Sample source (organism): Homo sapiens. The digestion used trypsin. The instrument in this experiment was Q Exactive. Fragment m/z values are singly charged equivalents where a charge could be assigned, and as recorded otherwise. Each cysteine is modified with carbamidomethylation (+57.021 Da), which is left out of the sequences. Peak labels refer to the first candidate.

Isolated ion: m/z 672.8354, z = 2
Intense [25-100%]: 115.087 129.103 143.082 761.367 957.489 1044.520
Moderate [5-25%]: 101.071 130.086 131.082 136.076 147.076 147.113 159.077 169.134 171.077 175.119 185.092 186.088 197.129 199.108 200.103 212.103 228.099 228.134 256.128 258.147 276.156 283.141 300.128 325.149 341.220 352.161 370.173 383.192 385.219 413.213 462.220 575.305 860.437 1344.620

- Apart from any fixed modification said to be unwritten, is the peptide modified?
  No modifications to list.

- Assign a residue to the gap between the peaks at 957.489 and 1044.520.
  The residue mass of serine (S) is 87.032, which matches the gap of 87.031.

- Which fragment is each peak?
  115.087 (a2), 129.103 (y1-H2O), 130.086 (y1-NH3), 131.082 (int(GT-CO)), 143.082 (b2), 147.113 (y1), 159.077 (int(GT)), 169.134 (int(PV-CO)), 185.092 (int(SP)), 197.129 (int(PV)), 200.103 (b3), 258.147 (y2-H2O), 276.156 (y2), 283.141 (b4-H2O), 370.173 (b5-H2O), 383.192 (int(PVGE)), 462.220 (y4), 575.305 (y5), 761.367 (y7), 860.437 (y8), 957.489 (y9), 1044.520 (y10)

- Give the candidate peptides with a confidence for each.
  AAGTSPVGEIGEEK
Confidence: very high, 99%
Lower-ranked matches: none in contention

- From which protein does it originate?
  Protein SON (SON, P18583), residues 1552 to 1565.